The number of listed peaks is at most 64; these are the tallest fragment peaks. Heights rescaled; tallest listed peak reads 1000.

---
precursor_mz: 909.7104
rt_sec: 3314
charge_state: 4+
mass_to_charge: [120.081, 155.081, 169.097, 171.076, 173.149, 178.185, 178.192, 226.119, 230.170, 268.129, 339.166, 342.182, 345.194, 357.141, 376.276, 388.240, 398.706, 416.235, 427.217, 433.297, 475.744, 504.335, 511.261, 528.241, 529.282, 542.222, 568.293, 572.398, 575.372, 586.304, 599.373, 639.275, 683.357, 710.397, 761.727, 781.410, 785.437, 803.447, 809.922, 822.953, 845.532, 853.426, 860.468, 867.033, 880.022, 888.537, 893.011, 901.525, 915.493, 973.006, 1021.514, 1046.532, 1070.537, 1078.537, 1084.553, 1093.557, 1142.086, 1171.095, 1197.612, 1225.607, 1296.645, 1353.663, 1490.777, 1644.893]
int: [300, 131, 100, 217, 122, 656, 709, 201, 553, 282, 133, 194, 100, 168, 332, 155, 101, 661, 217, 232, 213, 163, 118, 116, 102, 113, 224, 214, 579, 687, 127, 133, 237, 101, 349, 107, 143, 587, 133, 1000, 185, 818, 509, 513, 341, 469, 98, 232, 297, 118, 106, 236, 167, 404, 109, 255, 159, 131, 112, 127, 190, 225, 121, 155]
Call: (tmt)-GEP(ox)GPP(ox)GPAGFAGPP(ox)GADGQP(ox)GAK(tmt)GEP(ox)GDAGAK(tmt)
Confidence: 70%
Alternative assignments: something unlisted 30%
Observed mass: 3634.812 Da
What each peak is: 120.081 = immonium F | 155.081 = internal GP | 169.097 = internal PA | 171.076 = internal P(ox)G | 226.119 = internal GPA | 230.170 = tag ion | 268.129 = internal P(ox)GP | 339.166 = internal P(ox)GPA | 357.141 = internal P(ox)GAD | 376.276 = y1 | 388.240 = a2 | 416.235 = b2 | 504.335 = y3 | 529.282 = b3 | 542.222 = internal P(ox)GADGQ | 568.293 = b4-18 | 575.372 = y4 | 586.304 = b4 | 599.373 = internal P(ox)GAK(tmt) | 683.357 = b5 | 761.727 = y20^3+ | 785.437 = internal P(ox)GAK(tmt)GE | 822.953 = y13^2+ | 853.426 = b7 | 860.468 = y7 | 915.493 = y15^2+ | 973.006 = y16^2+ | 1021.514 = b9 | 1046.532 = y9 | 1078.537 = b10 | 1084.553 = y19-18^2+ | 1093.557 = y19^2+ | 1142.086 = y20^2+ | 1197.612 = y22-17^2+ | 1225.607 = b11 | 1296.645 = b12 | 1353.663 = b13 | 1644.893 = y13

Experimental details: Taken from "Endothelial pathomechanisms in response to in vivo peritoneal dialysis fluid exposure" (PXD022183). The sample comes from Homo sapiens. Enzymatic digestion was performed using trypsin. For these measurements the instrument was Q Exactive and fragmentation was done by HCD.